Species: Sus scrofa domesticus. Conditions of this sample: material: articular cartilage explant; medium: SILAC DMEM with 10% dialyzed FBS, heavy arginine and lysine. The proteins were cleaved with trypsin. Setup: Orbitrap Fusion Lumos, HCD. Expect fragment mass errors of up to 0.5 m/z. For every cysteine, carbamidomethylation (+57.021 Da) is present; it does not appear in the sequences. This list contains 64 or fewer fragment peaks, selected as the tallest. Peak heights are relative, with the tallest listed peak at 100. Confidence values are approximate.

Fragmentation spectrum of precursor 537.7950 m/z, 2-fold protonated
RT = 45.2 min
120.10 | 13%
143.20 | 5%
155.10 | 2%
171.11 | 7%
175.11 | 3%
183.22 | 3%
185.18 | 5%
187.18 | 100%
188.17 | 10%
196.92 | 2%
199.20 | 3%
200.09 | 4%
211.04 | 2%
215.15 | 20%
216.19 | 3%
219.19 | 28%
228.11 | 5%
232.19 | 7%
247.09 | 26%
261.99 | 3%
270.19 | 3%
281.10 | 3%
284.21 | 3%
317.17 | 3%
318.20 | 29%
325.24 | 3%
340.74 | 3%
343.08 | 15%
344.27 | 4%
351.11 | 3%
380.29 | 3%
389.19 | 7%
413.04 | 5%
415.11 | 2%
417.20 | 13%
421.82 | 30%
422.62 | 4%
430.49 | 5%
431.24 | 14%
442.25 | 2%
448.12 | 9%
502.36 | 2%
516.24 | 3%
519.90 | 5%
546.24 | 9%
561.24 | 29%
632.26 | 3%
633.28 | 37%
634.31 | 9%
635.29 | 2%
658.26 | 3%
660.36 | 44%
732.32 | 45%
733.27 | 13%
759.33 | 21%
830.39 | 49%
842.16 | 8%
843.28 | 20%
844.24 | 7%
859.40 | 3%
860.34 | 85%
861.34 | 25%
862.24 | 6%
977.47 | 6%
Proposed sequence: TIQVSDFVR[Label:13C(6)15N(4)]
Confidence in the match: 99%
Molecular formula: C41[13C]6H77N9[15N]4O15
Theoretical neutral mass: 1073.5745 Da
Matched intensity: 54%
From protein: peptidylprolyl isomerase (FKBP9, A0A4X1SQU9)
Taxon: Sus scrofa
Stretches of unproven order: T1-I2
Peak assignments: 120.10 = imm. F | 185.18 = y(1) | 187.18 = a(2) | 215.15 = b(2) | 284.21 = y(2) | 317.17 = y(5)(2+) | 325.24 = b(3)-H2O | 343.08 = b(3) | 421.82 = y(7)-H2O(2+) | 431.24 = y(3) | 442.25 = b(4) | 546.24 = y(4) | 633.28 = y(5) | 634.31 = y(5) 13C | 732.32 = y(6) | 733.27 = y(6) 13C | 843.28 = y(7)-NH3 | 844.24 = y(7)-NH3 13C | 860.34 = y(7) | 861.34 = y(7) 13C